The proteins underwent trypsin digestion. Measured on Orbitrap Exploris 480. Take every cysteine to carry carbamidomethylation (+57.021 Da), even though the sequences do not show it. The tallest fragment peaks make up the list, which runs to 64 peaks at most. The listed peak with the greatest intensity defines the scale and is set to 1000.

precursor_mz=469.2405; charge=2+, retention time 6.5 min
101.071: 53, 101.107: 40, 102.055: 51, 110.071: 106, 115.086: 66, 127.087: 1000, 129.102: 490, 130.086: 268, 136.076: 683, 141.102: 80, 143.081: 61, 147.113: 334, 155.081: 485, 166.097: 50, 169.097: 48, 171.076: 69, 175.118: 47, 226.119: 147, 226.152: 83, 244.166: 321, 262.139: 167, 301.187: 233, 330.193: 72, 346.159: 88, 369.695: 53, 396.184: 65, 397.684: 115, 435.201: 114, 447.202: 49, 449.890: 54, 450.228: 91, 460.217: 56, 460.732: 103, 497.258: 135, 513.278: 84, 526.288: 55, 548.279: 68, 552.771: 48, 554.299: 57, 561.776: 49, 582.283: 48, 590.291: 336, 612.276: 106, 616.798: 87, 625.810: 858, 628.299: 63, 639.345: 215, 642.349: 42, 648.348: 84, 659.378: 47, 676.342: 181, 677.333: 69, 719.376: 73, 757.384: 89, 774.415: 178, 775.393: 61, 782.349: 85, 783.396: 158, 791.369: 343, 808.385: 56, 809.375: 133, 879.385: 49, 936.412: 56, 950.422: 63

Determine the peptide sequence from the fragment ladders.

A precursor at m/z 469.2405 with charge 2+ means a neutral mass of 936.466 Da.

y ions in order from the C-terminus, measured from water plus a proton (19.018):
y1 147.113: +128.095 = K
y2 262.139: +115.026 = D
y 659.378: +397.239 = a gap, left open
y 774.415: +115.037 = D
Delta (MH+ - last y): 163.06 = Y

Reading from the N-terminal end, the b series starts at a proton (1.007):
b 435.201: +434.194 = a gap, left open
b 548.279: +113.078 = L/I
b 676.342: +128.063 = Q
b 791.369: +115.027 = D
From the end of the b ladder to the whole peptide (MH+, less water): 128.09 = K

Given the precursor mass, the b ion at 435.201 and the y ion at 659.378 break bonds that are 156.10 apart: R

The match is YDRLQDK (calculated mass 936.466 Da). The ladders do not distinguish L from I.

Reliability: 99%
Marked peaks: imm Y = 136.076 | y1-H2O = 129.102 | b6 = 791.369 | y1 = 147.113 | y1-NH3 = 130.086 | b5 = 676.342 | y6 = 774.415 | y2 = 262.139 | b3 = 435.201 | p-NH3++ = 460.732 | y6-NH3 = 757.384 | internal-DRLQ = 513.278 | a5 = 648.348 | y5++ = 330.193 | b4 = 548.279 | b6++ = 396.184 | imm Q = 101.071 | y5 = 659.378 | y5-NH3 = 642.349 | imm K = 101.107